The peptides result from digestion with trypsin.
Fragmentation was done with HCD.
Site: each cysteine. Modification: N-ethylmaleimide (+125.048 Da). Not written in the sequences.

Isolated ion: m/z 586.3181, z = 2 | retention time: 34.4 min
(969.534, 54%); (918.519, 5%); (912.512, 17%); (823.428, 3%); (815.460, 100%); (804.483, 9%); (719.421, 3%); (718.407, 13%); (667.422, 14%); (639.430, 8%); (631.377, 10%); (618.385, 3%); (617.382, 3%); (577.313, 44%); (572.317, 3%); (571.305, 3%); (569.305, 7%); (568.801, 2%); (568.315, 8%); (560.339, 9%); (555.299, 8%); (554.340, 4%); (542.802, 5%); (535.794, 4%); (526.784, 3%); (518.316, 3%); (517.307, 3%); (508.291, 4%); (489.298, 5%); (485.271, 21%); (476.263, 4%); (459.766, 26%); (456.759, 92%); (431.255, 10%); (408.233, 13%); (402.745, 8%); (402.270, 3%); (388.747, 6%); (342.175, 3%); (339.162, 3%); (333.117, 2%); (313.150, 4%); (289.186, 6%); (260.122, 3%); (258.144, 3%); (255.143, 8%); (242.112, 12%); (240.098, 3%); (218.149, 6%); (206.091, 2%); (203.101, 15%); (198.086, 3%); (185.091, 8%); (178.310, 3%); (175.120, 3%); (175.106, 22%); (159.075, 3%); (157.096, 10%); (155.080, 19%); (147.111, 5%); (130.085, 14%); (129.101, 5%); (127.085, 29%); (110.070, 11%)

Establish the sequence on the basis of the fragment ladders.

The precursor at m/z 586.3181, charge 2+, has a neutral mass of 1170.622 Da.

From the C-terminus, the y series, with water plus one proton (19.018) as its origin:
y1 147.111: +128.093 = K
y2 218.149: +71.038 = A
y3 289.186: +71.037 = A
y4 402.270: +113.084 = L/I
y5 489.298: +87.028 = S
y6 560.339: +71.041 = A
y7 631.377: +71.038 = A
y8 718.407: +87.030 = S
y9 815.460: +97.053 = P
y10 912.512: +97.052 = P
y11 969.534: +57.022 = G
How far from the last y ion to MH+? 202.09 = tentatively A + M, or T + T, order unknown

b ions: N-terminus first, starting mass one proton (1.007):
b2 203.101: +202.094 = tentatively A + M, or T + T, order unknown
b3 260.122: +57.021 = G

Partial sequence: [202.094 Da]GPPSAASLAAK. L stands for leucine or isoleucine, which have the same mass.

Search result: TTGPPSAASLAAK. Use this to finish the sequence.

TT accounts for the 202.094 gap (calc. 202.095).
The peptide's calculated mass is 1170.624 Da.

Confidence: confident
Annotation: int GP-CO 127.09; y1-H2O 129.10; y1-NH3 130.09; y1 147.11; int GP 155.08; int TG 159.08; a2 175.11; b2-H2O 185.09; b2 203.10; y2 218.15; b3-H2O 242.11; b3 260.12; y3 289.19; b4-H2O 339.16; y4 402.27; y9 2+ 408.23; y10 2+ 456.76; y11-H2O 2+ 476.26; y11 2+ 485.27; y5 489.30; y12-H2O 2+ 526.78; y12 2+ 535.79; y6 560.34; precursor-H2O 2+ 577.31; y7 631.38; y8 718.41; y9 815.46; y10 912.51; y11 969.53